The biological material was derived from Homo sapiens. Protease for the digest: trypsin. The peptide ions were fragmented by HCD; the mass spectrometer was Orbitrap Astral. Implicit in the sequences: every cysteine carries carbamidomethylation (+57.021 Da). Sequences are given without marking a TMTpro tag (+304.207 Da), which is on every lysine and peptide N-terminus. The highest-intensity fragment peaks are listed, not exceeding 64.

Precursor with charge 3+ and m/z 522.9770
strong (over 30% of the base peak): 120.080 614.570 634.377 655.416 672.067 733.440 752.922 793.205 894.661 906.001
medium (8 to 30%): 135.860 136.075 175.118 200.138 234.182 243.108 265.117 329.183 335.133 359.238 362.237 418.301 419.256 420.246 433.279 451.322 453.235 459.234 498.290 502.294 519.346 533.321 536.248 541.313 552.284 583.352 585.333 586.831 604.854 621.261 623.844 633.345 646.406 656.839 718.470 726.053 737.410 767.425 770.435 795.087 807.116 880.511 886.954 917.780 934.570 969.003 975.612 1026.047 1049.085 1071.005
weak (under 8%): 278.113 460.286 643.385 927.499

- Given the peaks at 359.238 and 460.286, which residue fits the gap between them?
  Spacing 101.048 -> threonine (T), residue mass 101.048.

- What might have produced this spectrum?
  1. TLDVFNITIAR (99%)

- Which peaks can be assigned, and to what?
  120.080 is F immonium, 175.118 is y1, 329.183 is internal-NIT, 359.238 is y3, 460.286 is y4, 519.346 is b2, 634.377 is b3, 733.440 is b4, 880.511 is b5

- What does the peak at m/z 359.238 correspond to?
  m/z 359.238 is due to y3, that is, the last 3 residues (IAR), charge 1+.

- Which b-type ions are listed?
  b2, b3, b4 and b5.